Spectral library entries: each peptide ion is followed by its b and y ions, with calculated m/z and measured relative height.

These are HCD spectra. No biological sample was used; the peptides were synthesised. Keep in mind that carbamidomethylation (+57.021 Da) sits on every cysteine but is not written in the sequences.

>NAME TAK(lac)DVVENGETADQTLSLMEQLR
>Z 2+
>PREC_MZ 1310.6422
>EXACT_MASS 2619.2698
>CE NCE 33
175.119 <835> "y1" | 288.203 <426> "y2" |
373.208 <380> "b3" | 488.235 <999> "b4" |
545.304 <415> "y4" | 587.304 <475> "b5" |
676.345 <491> "y5" | 876.461 <890> "y7" |
1090.593 <572> "y9" | 1218.651 <516> "y10" |
1333.678 <345> "y11" | 1404.715 <379> "y12" |
1505.763 <770> "y13"

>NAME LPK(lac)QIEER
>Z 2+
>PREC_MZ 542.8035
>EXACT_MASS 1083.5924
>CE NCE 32
175.119 <68> "y1" | 211.144 <41> "b2" |
304.162 <139> "y2" | 411.260 <60> "b3" |
433.204 <61> "y3" | 437.735 <51> "y6^2+" |
486.261 <999> "y7^2+" | 539.319 <33> "b4" |
546.288 <94> "y4" | 652.403 <12> "b5" |
674.347 <195> "y5" | 781.445 <7> "b6" |
874.463 <195> "y6" | 971.516 <109> "y7"

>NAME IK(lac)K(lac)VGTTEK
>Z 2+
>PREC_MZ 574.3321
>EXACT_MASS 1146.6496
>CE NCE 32
147.113 <177> "y1" | 268.140 <1> "y5^2+" |
276.155 <85> "y2" | 314.207 <460> "b2" |
335.710 <1> "b5^2+" | 377.203 <103> "y3" |
386.234 <4> "b6^2+" | 417.732 <13> "y7^2+" |
478.251 <65> "y4" | 514.324 <270> "b3" |
517.790 <457> "y8^2+" | 535.272 <479> "y5" |
613.392 <38> "b4" | 634.341 <528> "y6" |
670.413 <1> "b5" | 771.461 <5> "b6" |
834.457 <999> "y7" | 872.509 <5> "b7" |
1001.551 <5> "b8" | 1034.573 <234> "y8"

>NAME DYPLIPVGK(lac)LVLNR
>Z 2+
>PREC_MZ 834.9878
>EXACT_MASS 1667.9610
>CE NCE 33
175.119 <18> "y1" | 279.098 <74> "b2" |
289.162 <13> "y2" | 376.150 <233> "b3" |
402.246 <17> "y3" | 485.806 <1> "y8^2+" |
489.234 <110> "b4" | 501.314 <15> "y4" |
534.332 <43> "y9^2+" | 590.874 <13> "y10^2+" |
602.318 <23> "b5" | 614.398 <16> "y5" |
695.943 <5> "y12^2+" | 814.515 <9> "y6" |
871.536 <58> "y7" | 970.604 <21> "y8" |
1067.657 <999> "y9" | 1180.741 <67> "y10" |
1293.825 <18> "y11" | 1390.878 <22> "y12"

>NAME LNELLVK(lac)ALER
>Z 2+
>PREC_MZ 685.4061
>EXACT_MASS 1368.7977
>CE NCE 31
175.119 <251> "y1" | 228.134 <693> "b2" |
304.162 <138> "y2" | 344.703 <32> "y5^2+" |
357.177 <926> "b3" | 394.237 <65> "y6^2+" |
417.246 <138> "y3" | 450.779 <19> "y7^2+" |
470.261 <303> "b4" | 488.283 <366> "y4" |
583.345 <60> "b5" | 682.413 <18> "b6" |
688.399 <581> "y5" | 787.467 <999> "y6" |
882.529 <8> "b7" | 900.551 <949> "y7" |
1013.635 <402> "y8" | 1142.678 <335> "y9" |
1256.721 <54> "y10"